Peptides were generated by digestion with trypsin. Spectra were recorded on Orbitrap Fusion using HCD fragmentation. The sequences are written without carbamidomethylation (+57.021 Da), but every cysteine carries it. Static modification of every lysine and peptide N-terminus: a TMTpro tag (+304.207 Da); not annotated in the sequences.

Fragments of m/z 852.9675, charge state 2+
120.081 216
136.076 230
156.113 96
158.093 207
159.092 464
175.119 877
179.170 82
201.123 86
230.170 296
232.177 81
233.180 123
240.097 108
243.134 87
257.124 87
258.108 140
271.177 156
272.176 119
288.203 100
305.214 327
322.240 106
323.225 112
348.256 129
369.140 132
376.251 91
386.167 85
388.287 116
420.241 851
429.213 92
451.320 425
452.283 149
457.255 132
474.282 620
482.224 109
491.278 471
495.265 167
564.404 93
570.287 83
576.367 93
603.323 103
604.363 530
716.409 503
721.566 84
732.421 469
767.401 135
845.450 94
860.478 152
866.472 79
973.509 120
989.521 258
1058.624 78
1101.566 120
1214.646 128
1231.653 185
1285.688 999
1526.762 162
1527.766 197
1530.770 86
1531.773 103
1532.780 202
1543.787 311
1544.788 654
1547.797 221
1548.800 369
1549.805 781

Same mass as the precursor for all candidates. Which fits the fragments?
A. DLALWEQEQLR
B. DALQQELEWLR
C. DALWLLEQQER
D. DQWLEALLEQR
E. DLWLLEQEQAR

Choice B, DALQQELEWLR.

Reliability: 99%
Annotated peaks: 158.09 = y1-NH3 | 159.09 = imm(W) | 175.12 = y1 | 240.10 = int QE-H2O | 243.13 = int EL | 257.12 = int QQ | 258.11 = int QE | 271.18 = y2-NH3 | 288.20 = y2 | 305.21 = tag ion | 386.17 = int QQE | 420.24 = b1 | 429.21 = int LEW | 457.26 = y3-NH3 | 474.28 = y3 | 491.28 = b2 | 576.37 = a3 | 603.32 = y4 | 604.36 = b3 | 716.41 = y5 | 732.42 = b4 | 845.45 = y6 | 860.48 = b5 | 973.51 = y7 | 989.52 = b6 | 1101.57 = y8 | 1214.65 = y9 | 1231.65 = b8 | 1285.69 = y10